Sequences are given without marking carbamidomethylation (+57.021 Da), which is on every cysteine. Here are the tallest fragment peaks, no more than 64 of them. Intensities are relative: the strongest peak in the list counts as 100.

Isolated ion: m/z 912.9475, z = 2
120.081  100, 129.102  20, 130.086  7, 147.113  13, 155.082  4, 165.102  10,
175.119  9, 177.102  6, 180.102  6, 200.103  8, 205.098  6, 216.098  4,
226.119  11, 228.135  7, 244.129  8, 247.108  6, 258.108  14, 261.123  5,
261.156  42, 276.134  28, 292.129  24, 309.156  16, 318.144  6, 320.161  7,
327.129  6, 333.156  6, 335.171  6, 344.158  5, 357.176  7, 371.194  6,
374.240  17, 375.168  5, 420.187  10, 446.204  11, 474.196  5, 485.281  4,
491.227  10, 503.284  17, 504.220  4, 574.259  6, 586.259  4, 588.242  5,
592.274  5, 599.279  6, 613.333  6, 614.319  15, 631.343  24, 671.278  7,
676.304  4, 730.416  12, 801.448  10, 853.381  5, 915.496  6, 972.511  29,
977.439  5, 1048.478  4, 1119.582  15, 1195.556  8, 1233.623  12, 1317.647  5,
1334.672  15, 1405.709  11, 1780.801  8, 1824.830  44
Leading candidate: SGFQATNFGNAVQEINK
Chance of being right: 99%
Competing matches: nothing close
Chemical formula: C79H121N23O27
Theoretical neutral mass: 1823.8802 Da
Mass error: +0.1 ppm
Matched intensity: 71%
Bonds covered: 14 of 16
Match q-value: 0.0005
Precursor neutral mass: 1823.880 Da
Residues whose order the peaks leave open: S1-F3
Identified fragments:
120.081  100 = imm(F), 129.102  20 = y1-H2O, 130.086  7 = y1-NH3, 147.113  13 = y1, 155.082  4 = unassigned, 165.102  10 = unassigned,
175.119  9 = unassigned, 177.102  6 = internal-GF-CO, 180.102  6 = unassigned, 200.103  8 = internal-QA, 205.098  6 = internal-GF, 216.098  4 = internal-TN,
226.119  11 = unassigned, 228.135  7 = internal-VQ, 244.129  8 = y2-NH3, 247.108  6 = unassigned, 258.108  14 = internal-QE, 261.123  5 = unassigned,
261.156  42 = y2, 276.134  28 = internal-FQ, 292.129  24 = b3, 309.156  16 = unassigned, 318.144  6 = unassigned, 320.161  7 = unassigned,
327.129  6 = unassigned, 333.156  6 = internal-GFQ, 335.171  6 = unassigned, 344.158  5 = unassigned, 357.176  7 = internal-VQE, 371.194  6 = internal-QEI,
374.240  17 = y3, 375.168  5 = unassigned, 420.187  10 = b4, 446.204  11 = unassigned, 474.196  5 = b5-NH3, 485.281  4 = unassigned,
491.227  10 = b5, 503.284  17 = y4, 504.220  4 = unassigned, 574.259  6 = b6-H2O, 586.259  4 = unassigned, 588.242  5 = unassigned,
592.274  5 = b6, 599.279  6 = unassigned, 613.333  6 = y5-H2O, 614.319  15 = y5-NH3, 631.343  24 = y5, 671.278  7 = unassigned,
676.304  4 = unassigned, 730.416  12 = y6, 801.448  10 = y7, 853.381  5 = b8, 915.496  6 = y8, 972.511  29 = y9,
977.439  5 = unassigned, 1048.478  4 = unassigned, 1119.582  15 = y10, 1195.556  8 = unassigned, 1233.623  12 = y11, 1317.647  5 = y12-NH3,
1334.672  15 = y12, 1405.709  11 = y13, 1780.801  8 = unassigned, 1824.830  44 = unassigned

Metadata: The study covers Spodoptera frugiperda and Trichoplusia ni. Sample details: strain: Sf21; material: cells; extract: tryptic peptides, high pH reversed-phase prefractionated; method: MaxQuant Andromeda peak list, HCD FTMS. The protease used was trypsin. Fragment m/z values are singly charged equivalents where a charge could be assigned, and as recorded otherwise.